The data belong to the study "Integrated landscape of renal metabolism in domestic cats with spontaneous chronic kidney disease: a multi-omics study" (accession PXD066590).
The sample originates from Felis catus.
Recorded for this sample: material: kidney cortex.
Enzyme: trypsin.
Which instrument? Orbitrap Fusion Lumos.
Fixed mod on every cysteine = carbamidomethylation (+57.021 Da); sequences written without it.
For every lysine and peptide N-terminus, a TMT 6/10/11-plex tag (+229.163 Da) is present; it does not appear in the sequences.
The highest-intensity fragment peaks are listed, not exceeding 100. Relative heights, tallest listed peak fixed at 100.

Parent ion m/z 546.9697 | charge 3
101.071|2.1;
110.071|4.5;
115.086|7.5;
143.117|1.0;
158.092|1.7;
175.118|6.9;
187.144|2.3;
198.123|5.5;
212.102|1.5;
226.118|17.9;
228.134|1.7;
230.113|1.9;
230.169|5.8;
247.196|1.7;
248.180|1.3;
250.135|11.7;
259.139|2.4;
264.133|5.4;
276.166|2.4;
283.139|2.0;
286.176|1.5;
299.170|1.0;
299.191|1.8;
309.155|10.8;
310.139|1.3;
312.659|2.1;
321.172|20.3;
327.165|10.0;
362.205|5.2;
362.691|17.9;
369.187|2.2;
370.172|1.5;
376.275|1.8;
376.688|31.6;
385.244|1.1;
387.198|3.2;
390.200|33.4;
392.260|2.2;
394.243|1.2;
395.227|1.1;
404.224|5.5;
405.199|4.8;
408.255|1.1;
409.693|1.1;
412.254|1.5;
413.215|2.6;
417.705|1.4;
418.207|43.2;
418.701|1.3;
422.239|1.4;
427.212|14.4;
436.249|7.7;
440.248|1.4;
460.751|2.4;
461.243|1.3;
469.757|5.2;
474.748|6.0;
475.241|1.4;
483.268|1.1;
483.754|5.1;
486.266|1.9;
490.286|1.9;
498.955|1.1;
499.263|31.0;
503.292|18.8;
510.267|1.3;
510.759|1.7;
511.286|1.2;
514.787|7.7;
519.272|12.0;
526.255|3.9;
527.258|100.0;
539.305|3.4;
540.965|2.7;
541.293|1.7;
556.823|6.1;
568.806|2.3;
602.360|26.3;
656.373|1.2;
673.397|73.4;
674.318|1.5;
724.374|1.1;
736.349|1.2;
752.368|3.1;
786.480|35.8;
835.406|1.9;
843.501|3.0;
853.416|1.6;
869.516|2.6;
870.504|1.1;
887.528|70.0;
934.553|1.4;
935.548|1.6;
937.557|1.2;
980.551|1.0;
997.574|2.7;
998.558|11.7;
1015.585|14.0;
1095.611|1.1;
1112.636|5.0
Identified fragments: 175.118 [y1]; 276.166 [y2]; 404.224 [y3]; 503.292 [y4]; 602.360 [y5]; 673.397 [y6]; 786.480 [y7]; 887.528 [y8]; 1015.585 [y9]; 1112.636 [y10]; 556.823 [y10^2+]; 390.200 [b1]; 527.258 [b2]; 264.133 [b2^2+]; 312.659 [b3^2+]; 752.368 [b4]; 376.688 [b4^2+]; 853.416 [b5]; 427.212 [b5^2+]; 483.754 [b6^2+]; 519.272 [b7^2+]; 568.806 [b8^2+]; 158.092 [y1-NH3]; 259.139 [y2-NH3]; 387.198 [y3-NH3]; 486.266 [y4-NH3]; 656.373 [y6-NH3]; 869.516 [y8-H2O]; 870.504 [y8-NH3]; 997.574 [y9-H2O]; 998.558 [y9-NH3]; 1095.611 [y10-NH3]; 835.406 [b5-H2O]; 418.207 [b5-H2O^2+]; 418.701 [b5-NH3^2+]; 474.748 [b6-H2O^2+]; 475.241 [b6-NH3^2+]; 510.267 [b7-H2O^2+]; 510.759 [b7-NH3^2+]; 724.374 [b11-NH3^2+]; 362.205 [a1]; 499.263 [a2]; 540.965 [prec-H2O^3+]; 541.293 [prec-NH3^3+]; 198.123 [internal PQ-CO]; 212.102 [internal QT-H2O]; 226.118 [internal PQ]; 228.134 [internal VQ]; 230.113 [internal QT]; 286.176 [internal TIA]; 309.155 [internal PQT-H2O]; 327.165 [internal PQT]; 385.244 [internal TIAV]; 440.248 [internal PQTI]; 511.286 [internal PQTIA]; 101.071 [imm(Q)]; 110.071 [imm(H)]; 230.169 [whole tag]
Call: CHPQTIAVVQTR (0.99)
Bond coverage: 11 of 11
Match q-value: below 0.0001
Source protein: Glycine cleavage system P protein (GLDC, A0ABI7X759)
Measured neutral mass: 1637.887 Da